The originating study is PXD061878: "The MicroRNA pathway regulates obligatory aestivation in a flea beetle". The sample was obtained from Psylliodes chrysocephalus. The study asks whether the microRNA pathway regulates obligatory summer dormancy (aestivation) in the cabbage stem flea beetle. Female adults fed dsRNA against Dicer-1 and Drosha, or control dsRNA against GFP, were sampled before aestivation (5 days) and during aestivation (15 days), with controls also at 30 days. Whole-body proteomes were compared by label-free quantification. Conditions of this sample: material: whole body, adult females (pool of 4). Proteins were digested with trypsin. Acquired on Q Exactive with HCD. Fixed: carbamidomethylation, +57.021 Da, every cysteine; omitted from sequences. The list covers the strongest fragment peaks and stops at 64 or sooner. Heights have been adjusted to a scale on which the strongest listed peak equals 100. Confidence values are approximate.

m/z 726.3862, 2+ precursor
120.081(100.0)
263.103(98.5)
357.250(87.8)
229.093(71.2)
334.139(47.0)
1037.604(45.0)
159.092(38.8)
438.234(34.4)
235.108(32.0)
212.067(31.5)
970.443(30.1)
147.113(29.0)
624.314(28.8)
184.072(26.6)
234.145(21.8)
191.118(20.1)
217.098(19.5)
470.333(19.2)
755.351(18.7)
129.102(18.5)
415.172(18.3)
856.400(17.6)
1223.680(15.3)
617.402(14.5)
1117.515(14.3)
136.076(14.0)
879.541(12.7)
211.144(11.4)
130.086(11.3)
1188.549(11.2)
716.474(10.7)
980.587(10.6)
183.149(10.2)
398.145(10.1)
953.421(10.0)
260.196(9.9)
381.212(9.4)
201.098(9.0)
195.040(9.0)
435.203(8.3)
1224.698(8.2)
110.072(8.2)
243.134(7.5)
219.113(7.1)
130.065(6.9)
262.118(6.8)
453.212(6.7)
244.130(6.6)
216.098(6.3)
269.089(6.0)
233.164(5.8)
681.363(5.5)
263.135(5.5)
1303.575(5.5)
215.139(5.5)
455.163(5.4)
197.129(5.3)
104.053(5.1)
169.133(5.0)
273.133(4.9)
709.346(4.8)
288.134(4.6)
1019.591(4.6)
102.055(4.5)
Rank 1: NNWGTYVFLPLK (secure, 99%)
Molecular formula: C71H102N16O17
Error: -2.1 ppm
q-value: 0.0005
Protein: Fatty acid synthase (PSYICH_LOCUS3221, A0A9P0G9W7)
Residues: 1345-1356
Species: Psylliodes chrysocephalus
Neutral mass: 1450.758 Da
Peaks accounted for: immonium F (120.08), y3 (357.25), b2 (229.09), y9 (1037.60), immonium W (159.09), b2-NH3 (212.07), y1 (147.11), y4 (470.33), y1-H2O (129.10), b3 (415.17), y10 (1223.68), y5 (617.40), immonium Y (136.08), y7 (879.54), int(LP) (211.14), y1-NH3 (130.09), y6 (716.47), y8 (980.59), int(LP-CO) (183.15), b3-NH3 (398.15), y2 (260.20), a2 (201.10), b4-NH3 (455.16), y9-H2O (1019.59)